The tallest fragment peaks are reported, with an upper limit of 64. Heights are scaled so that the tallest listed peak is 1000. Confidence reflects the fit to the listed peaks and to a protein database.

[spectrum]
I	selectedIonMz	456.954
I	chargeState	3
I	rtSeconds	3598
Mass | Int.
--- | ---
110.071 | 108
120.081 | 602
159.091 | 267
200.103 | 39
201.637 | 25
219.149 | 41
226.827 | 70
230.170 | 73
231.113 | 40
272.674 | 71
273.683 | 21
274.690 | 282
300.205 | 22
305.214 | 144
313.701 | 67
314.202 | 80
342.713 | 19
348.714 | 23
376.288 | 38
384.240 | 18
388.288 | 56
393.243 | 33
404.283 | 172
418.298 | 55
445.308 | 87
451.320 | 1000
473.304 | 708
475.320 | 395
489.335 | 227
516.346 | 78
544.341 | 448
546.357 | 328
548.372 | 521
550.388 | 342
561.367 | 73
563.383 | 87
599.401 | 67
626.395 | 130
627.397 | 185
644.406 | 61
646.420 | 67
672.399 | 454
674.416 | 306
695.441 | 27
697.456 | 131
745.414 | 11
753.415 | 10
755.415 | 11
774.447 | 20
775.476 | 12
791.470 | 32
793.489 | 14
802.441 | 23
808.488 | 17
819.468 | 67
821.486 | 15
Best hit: (+304.21)-VAAQFPK(+304.21)
Estimated probability: 0.75
Lower-ranked matches: (+304.21)-PAAQFVK(+304.21), 0.20
The fragments do not clearly separate these candidates.
Precursor neutral mass: 1367.840 Da
Fragment ions for the first candidate:
| m/z | ion |
|---|---|
| 120.081 | immonium F |
| 200.103 | internal AQ |
| 274.690 | y2++ |
| 305.214 | intact tag |
| 376.288 | a1+ |
| 404.283 | b1+ |
| 451.320 | y1+ |
| 475.320 | b2+ |
| 546.357 | b3+ |
| 548.372 | y2+ |
| 646.420 | a4+ |
| 674.416 | b4+ |
| 695.441 | y3+ |
| 793.489 | a5+ |
| 821.486 | b5+ |

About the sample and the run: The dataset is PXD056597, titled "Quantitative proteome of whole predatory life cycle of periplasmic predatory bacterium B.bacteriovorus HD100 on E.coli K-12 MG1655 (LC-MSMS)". The material is from Bdellovibrio bacteriovorus HD100. The sample: strain: HD100 and K-12 MG1655; material: cell pellet; genotype: wild type; medium: Ca/HEPES buffer. Digest: trypsin. Instrument used: Orbitrap Fusion Lumos.